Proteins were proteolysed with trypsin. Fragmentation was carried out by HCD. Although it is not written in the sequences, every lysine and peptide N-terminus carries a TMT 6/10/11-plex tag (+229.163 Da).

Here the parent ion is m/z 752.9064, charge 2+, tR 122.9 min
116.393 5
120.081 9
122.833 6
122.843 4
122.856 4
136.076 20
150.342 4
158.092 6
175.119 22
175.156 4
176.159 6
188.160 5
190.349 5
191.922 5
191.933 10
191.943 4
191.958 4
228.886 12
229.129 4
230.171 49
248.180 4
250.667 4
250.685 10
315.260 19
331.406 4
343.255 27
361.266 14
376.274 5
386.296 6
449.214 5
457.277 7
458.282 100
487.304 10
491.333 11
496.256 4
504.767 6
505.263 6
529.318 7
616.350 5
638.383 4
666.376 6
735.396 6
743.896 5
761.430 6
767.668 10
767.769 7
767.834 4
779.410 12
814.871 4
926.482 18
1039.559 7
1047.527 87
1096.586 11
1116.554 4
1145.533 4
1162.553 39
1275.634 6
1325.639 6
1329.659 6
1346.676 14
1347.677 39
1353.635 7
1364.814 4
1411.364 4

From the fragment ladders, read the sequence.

Taking the precursor at m/z 752.9064 with its charge of 2+, we get a neutral mass of 1503.798 Da.

y series, reading in from the C-terminus, initial value water plus a proton (19.018):
y1 175.119: +156.101 = R
y? 1047.527: +872.408 = a gap, not read here
y? 1162.553: +115.026 = perhaps D
What remains between the final y ion and the whole peptide (MH+)? 342.25 = L/I with the terminal +229.16

The b ions, taken from the N-terminus, build up from a proton (1.007):
b1 343.255: +342.248 = L/I with the terminal +229.16
b2 458.282: +115.027 = perhaps D
b4 616.350: +158.068 = a gap that may be A + S, or G + T (this step gives no order)
b5 779.410: +163.060 = Y
b6 926.482: +147.072 = F
b7 1039.559: +113.077 = L/I
b8 1096.586: +57.027 = G
From the final b ion to the full peptide (MH+, water subtracted): 390.21 = a gap, not read here

Between the cleavages of b 1096.586 and y 175.119, by the precursor mass: 234.11 = a gap that may be A + Y, or F + S, or H + P (this step gives no order)

Combined: L[gap 115.027][gap 158.068]YFLG[gap 234.11]R. These steps give only the mass of each gap. Mass does not tell L from I, so L stands for either.

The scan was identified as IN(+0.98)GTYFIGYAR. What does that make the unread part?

The gap of 115.027 is N(+0.98), calculated 115.027.
The gap of 158.068 is GT, calculated 158.069.
The gap of 234.11 is YA, calculated 234.100.
Total: 1503.792 Da calculated, 1503.798 Da from the precursor.

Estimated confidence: 99%
Fragment ions: 120.081 = immonium F, 136.076 = immonium Y, 158.092 = y1-NH3, 175.119 = y1, 229.129 = y2-NH3, 230.171 = cleaved tag, 315.260 = a1, 343.255 = b1, 449.214 = y4-NH3, 458.282 = b2, 487.304 = a3, 616.350 = b4, 743.896 = p-H2O^2+, 779.410 = b5, 926.482 = b6, 1039.559 = b7, 1047.527 = y9, 1096.586 = b8, 1145.533 = y10-NH3, 1162.553 = y10